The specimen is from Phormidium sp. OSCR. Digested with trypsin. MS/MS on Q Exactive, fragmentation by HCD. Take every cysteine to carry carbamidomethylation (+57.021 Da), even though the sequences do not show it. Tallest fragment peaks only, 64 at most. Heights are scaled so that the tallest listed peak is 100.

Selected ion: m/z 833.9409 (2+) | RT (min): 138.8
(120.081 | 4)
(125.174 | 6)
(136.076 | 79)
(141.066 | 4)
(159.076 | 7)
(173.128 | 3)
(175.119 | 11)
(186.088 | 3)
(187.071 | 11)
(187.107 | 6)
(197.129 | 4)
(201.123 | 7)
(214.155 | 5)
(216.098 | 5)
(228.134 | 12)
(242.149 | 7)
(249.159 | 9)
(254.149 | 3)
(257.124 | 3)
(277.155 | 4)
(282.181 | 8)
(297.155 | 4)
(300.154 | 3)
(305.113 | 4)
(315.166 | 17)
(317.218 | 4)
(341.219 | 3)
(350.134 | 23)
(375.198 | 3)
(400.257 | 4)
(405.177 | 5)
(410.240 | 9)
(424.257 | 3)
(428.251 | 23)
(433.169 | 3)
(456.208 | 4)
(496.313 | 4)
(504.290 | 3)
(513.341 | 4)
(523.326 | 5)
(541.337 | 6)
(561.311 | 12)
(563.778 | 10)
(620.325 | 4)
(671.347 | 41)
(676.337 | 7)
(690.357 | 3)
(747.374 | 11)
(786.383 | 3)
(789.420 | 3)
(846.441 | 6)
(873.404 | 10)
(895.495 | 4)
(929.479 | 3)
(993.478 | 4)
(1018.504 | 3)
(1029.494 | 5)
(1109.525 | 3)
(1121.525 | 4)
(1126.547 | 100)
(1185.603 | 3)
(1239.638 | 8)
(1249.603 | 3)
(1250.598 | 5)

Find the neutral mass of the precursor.
1665.867 Da, obtained as 2 × (m/z − 1.00728).

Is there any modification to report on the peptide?
Negative.

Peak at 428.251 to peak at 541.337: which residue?
Observed 113.086, residue mass 113.084, matched to leucine or isoleucine (L/I).

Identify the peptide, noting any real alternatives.
ISVQLPGVSDPAQAER [99%]

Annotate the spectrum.
1126.55 [y11]; 671.35 [y6]; 428.25 [b4]; 315.17 [int(SVQ)]; 228.13 [int(VQ)]; 175.12 [y1]; 563.78 [y11^2+]; 873.40 [y8]; 410.24 [b4-18]; 282.18 [b3-18]; 1239.64 [y12]; 242.15 [int(QL)]; 201.12 [b2]; 541.34 [b5]; 187.11 [int(SV)]; 1029.49 [y10]; 214.16 [int(QL-28)]; 523.33 [b5-18]; 456.21 [int(PGVSD)]; 620.33 [y12^2+]; 400.26 [a4]; 297.16 [int(PAQ)]; 513.34 [a5]; 173.13 [a2]; 375.20 [y3]; 786.38 [y7]; 254.15 [int(PGV)]; 341.22 [int(VQL)]; 1109.53 [y11-17]

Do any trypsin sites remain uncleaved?
Zero missed sites.

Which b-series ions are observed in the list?
b2, b4 and b5.

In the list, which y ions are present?
y1, y3, y6, y7, y8, y10, y11 and y12.

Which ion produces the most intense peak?
You are looking at y11 at m/z 1126.547, which corresponds to the last 11 residues (PGVSDPAQAER), charge 1+.